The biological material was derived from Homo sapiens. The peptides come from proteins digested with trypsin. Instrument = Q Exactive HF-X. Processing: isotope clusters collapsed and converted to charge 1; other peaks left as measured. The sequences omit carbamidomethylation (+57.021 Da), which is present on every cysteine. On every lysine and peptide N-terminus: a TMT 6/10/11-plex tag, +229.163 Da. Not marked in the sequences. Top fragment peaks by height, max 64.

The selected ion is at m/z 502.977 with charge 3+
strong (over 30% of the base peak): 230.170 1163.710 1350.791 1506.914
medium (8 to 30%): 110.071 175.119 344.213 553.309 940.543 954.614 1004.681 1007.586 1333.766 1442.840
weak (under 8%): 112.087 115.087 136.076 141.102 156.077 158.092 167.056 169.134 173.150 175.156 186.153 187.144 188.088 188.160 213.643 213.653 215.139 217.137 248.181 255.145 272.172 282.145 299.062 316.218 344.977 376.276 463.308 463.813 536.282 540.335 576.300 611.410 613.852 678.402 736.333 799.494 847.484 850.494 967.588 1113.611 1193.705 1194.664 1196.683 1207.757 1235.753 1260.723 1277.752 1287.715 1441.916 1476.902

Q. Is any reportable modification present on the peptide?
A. No modification to report.

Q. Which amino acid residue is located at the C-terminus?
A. It is arginine (R).

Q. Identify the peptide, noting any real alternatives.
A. NPVGKPPSPR [99%]

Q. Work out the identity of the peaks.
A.
112.09  immonium R-NH3
158.09  y1-NH3
175.12  y1
230.17  cleaved tag
255.15  y2-NH3
272.17  y2
282.15  internal PPS
316.22  a1
344.21  b1
536.28  y5-NH3
540.34  b3
553.31  y5
611.41  internal PVGK
954.61  b5
967.59  y7
1163.71  y9
1207.76  a8
1235.75  b8
1506.91  precursor

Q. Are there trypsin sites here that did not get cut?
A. None were missed.